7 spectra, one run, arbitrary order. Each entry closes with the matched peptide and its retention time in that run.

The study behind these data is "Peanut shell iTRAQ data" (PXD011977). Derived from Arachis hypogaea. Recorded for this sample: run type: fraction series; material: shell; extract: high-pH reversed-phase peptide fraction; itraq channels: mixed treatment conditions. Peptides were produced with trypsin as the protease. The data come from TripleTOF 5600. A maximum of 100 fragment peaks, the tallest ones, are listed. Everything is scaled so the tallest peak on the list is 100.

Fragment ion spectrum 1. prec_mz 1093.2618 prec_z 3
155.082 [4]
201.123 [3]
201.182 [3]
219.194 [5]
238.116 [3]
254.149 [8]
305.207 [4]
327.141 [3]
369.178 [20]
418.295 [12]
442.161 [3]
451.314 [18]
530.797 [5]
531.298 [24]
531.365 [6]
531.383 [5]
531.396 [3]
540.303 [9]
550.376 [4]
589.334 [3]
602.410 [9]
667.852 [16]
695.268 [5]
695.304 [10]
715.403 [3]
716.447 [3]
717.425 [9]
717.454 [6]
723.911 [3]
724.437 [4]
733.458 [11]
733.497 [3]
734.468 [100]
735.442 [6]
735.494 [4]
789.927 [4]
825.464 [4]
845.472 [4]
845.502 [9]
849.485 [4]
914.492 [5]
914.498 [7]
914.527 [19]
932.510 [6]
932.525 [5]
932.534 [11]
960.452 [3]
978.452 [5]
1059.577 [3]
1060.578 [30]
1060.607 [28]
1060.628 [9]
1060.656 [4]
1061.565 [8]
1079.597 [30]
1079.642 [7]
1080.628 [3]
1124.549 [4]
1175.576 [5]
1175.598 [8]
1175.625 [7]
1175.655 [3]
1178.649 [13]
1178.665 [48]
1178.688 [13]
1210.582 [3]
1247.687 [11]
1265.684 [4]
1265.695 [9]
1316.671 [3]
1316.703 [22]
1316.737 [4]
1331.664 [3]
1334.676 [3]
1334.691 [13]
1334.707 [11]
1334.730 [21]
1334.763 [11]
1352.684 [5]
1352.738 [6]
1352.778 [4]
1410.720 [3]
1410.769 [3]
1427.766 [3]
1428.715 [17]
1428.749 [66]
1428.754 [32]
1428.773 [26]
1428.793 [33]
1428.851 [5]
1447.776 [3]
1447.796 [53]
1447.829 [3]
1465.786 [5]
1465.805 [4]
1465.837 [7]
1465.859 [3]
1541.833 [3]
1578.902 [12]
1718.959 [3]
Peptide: (+304.21)-LLADQSFVSSILASLPGVDPNDPSVK(+304.21)
Probability: 99%
Assigned peaks:
m/z 155.082: PG internal
m/z 201.123: SI internal
m/z 254.149: PGV internal
m/z 369.178: PGVD internal
m/z 418.295: b1
m/z 451.314: y1
m/z 530.797: y7(2+)
m/z 531.383: b2
m/z 550.376: y2
m/z 602.410: b3
m/z 716.447: y4-H2O
m/z 717.454: b4
m/z 734.468: y4
m/z 845.502: b5
m/z 849.485: y5
m/z 914.527: b6-H2O
m/z 932.534: b6
m/z 1060.607: y7
m/z 1079.597: b7
m/z 1175.625: y8
m/z 1178.665: b8
m/z 1247.687: b9-H2O
m/z 1265.695: b9
m/z 1334.730: b10-H2O
m/z 1352.738: b10
m/z 1410.769: y11-H2O
m/z 1428.773: y11
m/z 1447.796: b11-H2O
m/z 1465.805: b11
m/z 1541.833: y12
m/z 1578.902: b12
m/z 1718.959: b14-H2O
RT (min): 60.7

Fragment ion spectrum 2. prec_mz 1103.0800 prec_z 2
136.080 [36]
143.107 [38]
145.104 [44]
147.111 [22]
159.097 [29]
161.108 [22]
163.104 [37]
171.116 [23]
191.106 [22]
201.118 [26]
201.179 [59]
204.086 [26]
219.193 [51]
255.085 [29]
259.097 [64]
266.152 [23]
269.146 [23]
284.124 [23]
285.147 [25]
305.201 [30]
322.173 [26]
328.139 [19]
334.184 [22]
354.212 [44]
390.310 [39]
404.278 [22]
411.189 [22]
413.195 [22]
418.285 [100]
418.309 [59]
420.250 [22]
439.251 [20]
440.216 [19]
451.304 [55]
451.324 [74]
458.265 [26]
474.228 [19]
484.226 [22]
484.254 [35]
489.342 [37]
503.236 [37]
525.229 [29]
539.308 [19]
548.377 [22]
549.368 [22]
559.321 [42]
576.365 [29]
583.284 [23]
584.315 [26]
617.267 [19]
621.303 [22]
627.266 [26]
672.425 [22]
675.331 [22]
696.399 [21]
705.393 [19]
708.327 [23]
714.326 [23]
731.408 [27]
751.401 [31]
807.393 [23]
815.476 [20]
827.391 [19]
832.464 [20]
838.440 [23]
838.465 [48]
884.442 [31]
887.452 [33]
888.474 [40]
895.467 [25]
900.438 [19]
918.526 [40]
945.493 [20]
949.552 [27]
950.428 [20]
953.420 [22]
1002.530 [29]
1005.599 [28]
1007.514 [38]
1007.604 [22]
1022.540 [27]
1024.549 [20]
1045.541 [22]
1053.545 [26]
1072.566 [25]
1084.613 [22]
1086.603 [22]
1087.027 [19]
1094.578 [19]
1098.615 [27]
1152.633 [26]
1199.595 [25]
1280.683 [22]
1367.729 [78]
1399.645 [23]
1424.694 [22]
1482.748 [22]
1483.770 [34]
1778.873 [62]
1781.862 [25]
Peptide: (+304.21)-LASFDSQFSFVLTSPVR
Probability: 99%
Assigned peaks:
m/z 354.212: y3-NH3
m/z 458.265: y4
m/z 489.342: b2
m/z 548.377: a3
m/z 559.321: y5
m/z 576.365: b3
m/z 838.465: b5
m/z 918.526: y8
m/z 1053.545: b7
m/z 1094.578: p-NH3(2+)
m/z 1152.633: y10
m/z 1280.683: y11
m/z 1367.729: y12
m/z 1482.748: y13
RT (min): 54.8

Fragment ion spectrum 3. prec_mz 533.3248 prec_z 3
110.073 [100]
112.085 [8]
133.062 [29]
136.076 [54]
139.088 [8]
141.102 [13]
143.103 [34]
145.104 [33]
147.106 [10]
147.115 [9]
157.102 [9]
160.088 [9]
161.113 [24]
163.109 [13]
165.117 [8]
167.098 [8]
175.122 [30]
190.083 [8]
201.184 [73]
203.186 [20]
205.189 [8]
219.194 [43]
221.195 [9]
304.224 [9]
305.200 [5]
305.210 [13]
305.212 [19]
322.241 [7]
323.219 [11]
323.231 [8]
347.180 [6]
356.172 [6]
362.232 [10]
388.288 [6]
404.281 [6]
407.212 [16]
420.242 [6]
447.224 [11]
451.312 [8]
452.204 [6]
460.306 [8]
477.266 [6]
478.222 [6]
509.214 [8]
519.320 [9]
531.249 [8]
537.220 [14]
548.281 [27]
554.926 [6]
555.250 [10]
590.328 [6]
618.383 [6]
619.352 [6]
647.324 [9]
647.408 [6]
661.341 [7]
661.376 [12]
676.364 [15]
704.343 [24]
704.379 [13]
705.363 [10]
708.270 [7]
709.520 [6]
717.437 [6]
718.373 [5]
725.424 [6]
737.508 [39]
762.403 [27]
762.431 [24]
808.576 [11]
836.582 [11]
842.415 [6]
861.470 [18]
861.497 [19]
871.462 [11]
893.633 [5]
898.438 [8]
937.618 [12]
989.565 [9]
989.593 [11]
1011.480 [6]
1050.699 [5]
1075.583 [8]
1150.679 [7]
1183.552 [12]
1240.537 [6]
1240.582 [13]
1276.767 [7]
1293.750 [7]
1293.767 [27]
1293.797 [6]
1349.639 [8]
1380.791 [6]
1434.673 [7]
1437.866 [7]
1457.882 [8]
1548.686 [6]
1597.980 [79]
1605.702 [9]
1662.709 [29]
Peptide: (+304.21)-K(+304.21)VTITGSQR
Probability: 99%
Assigned peaks:
m/z 112.085: immonium R-NH3
m/z 175.122: y1
m/z 305.210: intact tag
m/z 447.224: y4
m/z 460.306: b3-H2O(2+)
m/z 531.249: y5-NH3
m/z 548.281: y5
m/z 661.376: y6
m/z 709.520: a1
m/z 737.508: b1
m/z 762.403: y7
m/z 808.576: a2
m/z 836.582: b2
m/z 861.470: y8
m/z 937.618: b3
m/z 1050.699: b4
m/z 1597.980: p
RT (min): 5.3

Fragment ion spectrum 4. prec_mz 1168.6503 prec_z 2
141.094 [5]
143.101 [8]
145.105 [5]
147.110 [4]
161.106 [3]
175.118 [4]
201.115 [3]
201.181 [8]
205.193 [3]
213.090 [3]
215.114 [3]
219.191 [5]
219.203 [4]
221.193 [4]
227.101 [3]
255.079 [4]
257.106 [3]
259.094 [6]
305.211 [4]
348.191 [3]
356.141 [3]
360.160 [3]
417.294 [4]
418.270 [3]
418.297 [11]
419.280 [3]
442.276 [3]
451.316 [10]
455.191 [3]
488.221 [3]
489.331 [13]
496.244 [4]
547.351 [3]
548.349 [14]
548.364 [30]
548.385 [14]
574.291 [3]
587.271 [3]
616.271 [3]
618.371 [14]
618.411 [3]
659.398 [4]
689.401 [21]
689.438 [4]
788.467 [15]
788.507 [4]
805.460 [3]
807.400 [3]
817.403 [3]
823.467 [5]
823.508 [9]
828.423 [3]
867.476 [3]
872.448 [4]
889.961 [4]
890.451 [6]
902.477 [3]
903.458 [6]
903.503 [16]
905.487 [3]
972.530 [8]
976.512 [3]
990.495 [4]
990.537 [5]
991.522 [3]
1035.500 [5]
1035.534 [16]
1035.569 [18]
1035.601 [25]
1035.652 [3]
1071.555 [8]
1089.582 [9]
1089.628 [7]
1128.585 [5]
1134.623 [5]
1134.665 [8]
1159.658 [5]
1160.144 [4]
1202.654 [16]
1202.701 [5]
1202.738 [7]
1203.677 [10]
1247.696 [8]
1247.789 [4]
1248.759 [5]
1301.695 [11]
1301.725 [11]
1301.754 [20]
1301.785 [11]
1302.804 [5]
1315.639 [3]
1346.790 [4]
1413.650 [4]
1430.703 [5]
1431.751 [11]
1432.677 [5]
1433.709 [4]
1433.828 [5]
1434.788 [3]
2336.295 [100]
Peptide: (+304.21)-LAEAVDSVIVPDFQPK(+304.21)
Probability: 99%
Assigned peaks:
m/z 305.211: intact tag
m/z 418.297: b1
m/z 451.316: y1
m/z 489.331: b2
m/z 548.364: y2
m/z 618.371: b3
m/z 659.398: y3-NH3
m/z 689.401: b4
m/z 788.467: b5
m/z 823.508: y4
m/z 903.503: b6
m/z 972.530: b7-H2O
m/z 990.537: b7
m/z 1035.569: y6
m/z 1134.623: y7
m/z 1159.658: p-H2O(2+)
m/z 1160.144: p-NH3(2+)
m/z 1202.701: b9
m/z 1301.754: b10
m/z 1346.790: y9
m/z 1433.828: y10
RT (min): 50.7

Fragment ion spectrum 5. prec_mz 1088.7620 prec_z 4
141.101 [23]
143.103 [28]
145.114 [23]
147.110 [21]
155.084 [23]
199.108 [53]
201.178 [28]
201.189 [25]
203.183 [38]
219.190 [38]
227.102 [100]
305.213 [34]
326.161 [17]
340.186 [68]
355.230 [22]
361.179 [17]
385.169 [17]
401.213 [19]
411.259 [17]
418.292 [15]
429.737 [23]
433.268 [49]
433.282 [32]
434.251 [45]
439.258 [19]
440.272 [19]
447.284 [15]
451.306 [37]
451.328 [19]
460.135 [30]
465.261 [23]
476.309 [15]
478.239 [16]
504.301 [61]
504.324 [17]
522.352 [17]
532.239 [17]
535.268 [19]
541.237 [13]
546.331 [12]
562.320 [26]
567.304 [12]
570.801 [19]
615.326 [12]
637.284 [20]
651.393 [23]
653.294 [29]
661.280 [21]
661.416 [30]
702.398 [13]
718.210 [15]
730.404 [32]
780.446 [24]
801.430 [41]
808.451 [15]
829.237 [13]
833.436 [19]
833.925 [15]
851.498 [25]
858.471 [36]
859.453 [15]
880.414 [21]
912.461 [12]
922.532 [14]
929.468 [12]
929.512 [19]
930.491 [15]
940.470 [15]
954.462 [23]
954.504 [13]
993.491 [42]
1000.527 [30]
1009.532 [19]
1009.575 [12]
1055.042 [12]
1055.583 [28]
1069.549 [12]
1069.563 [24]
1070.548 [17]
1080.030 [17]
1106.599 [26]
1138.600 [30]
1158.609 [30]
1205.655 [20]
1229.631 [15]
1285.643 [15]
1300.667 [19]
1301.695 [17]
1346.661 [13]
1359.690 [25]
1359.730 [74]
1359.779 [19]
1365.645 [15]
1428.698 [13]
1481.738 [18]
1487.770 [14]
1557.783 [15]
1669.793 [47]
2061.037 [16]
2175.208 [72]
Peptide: (+304.21)-QAPEAGAASAAAQEENDDDVPELVPGETFESAAEEAK(+304.21)
Probability: 99%
Assigned peaks:
m/z 305.213: intact tag
m/z 340.186: PEL internal
m/z 385.169: PGET internal
m/z 433.268: b1
m/z 451.306: y1
m/z 476.309: a2
m/z 504.301: b2
m/z 522.352: y2
m/z 532.239: PGETF internal
m/z 651.393: y3
m/z 661.280: PGETFE internal
m/z 730.404: b4
m/z 780.446: y4
m/z 801.430: b5
m/z 858.471: b6
m/z 912.461: b7-NH3
m/z 922.532: y6
m/z 929.512: b7
m/z 1000.527: b8
m/z 1009.532: y7
m/z 1069.563: b9-H2O
m/z 1070.548: b9-NH3
m/z 1138.600: y8
m/z 1158.609: b10
m/z 1229.631: b11
m/z 1285.643: y9
m/z 1300.667: b12
m/z 1557.783: b14
m/z 1669.793: y13
RT (min): 34.1

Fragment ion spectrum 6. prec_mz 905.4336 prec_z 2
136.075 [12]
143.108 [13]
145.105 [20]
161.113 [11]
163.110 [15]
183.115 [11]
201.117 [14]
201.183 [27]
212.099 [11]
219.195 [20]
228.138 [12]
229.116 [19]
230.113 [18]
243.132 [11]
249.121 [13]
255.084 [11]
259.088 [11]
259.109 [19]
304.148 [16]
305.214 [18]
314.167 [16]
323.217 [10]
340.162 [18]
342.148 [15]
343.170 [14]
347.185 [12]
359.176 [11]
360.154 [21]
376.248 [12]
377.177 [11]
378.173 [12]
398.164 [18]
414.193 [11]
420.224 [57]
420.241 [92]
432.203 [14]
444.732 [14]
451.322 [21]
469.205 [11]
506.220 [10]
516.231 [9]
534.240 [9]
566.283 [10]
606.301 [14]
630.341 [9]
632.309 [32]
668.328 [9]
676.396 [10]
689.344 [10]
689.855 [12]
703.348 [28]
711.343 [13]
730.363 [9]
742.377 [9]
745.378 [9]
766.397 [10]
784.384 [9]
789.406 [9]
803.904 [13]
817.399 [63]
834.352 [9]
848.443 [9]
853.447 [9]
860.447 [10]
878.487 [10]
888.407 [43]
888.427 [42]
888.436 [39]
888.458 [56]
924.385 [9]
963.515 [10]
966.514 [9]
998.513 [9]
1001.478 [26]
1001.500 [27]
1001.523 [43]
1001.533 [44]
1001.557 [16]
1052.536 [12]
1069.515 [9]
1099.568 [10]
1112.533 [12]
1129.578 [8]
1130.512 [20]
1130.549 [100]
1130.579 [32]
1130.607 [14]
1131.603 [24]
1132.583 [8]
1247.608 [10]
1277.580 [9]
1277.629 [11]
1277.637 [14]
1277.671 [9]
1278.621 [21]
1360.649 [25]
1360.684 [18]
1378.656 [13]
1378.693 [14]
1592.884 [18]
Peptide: (+304.21)-DPDANALEFTQVEG
Probability: 99%
Assigned peaks:
m/z 304.148: y3
m/z 305.214: intact tag
m/z 398.164: PDAN internal
m/z 414.193: y4-H2O
m/z 420.241: b1
m/z 432.203: y4
m/z 469.205: PDANA internal
m/z 506.220: EFTQ internal
m/z 516.231: y5-NH3
m/z 632.309: b3
m/z 703.348: b4
m/z 789.406: a5
m/z 817.399: b5
m/z 888.436: b6
m/z 1001.523: b7
m/z 1112.533: b8-H2O
m/z 1130.549: b8
m/z 1277.629: b9
m/z 1360.684: b10-H2O
m/z 1378.693: b10
RT (min): 29.5

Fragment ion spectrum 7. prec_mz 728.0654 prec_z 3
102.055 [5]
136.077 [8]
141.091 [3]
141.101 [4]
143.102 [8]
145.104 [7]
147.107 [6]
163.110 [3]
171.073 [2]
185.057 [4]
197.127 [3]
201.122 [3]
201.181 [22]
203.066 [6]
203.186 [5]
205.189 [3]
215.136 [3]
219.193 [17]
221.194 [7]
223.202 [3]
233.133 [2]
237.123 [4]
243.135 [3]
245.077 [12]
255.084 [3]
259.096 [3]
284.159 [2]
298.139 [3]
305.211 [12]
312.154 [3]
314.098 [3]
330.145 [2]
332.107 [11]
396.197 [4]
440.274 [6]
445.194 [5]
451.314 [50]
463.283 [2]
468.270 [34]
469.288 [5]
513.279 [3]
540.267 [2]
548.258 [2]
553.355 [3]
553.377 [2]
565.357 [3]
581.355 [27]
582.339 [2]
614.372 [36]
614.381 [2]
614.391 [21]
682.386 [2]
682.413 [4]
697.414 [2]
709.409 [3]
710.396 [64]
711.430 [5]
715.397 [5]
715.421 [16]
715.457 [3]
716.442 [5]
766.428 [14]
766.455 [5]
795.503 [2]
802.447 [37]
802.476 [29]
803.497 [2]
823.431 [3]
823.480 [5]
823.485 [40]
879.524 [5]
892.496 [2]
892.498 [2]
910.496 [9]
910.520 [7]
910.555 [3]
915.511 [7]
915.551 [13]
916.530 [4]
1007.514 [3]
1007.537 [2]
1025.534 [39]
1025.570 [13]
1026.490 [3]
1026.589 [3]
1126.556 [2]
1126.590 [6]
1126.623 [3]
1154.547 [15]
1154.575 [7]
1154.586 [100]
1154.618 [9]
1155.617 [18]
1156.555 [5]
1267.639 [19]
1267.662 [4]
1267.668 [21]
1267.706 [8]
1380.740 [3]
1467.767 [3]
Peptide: (+304.21)-YLEISDEILSTYK(+304.21)
Probability: 99%
Assigned peaks:
m/z 102.055: immonium E
m/z 136.077: immonium Y
m/z 201.122: IS internal
m/z 203.066: SD internal
m/z 245.077: DE internal
m/z 305.211: intact tag
m/z 314.098: SDE-H2O internal
m/z 332.107: SDE internal
m/z 440.274: a1
m/z 451.314: y1
m/z 468.270: b1
m/z 553.355: a2
m/z 581.355: b2
m/z 614.381: y2
m/z 682.413: a3
m/z 697.414: y3-H2O
m/z 710.396: b3
m/z 715.421: y3
m/z 802.447: y4
m/z 823.485: b4
m/z 892.498: b5-H2O
m/z 910.520: b5
m/z 915.551: y5
m/z 1007.537: b6-H2O
m/z 1025.534: b6
m/z 1126.590: a7
m/z 1154.586: b7
m/z 1267.668: b8
m/z 1380.740: b9
m/z 1467.767: b10
RT (min): 52.4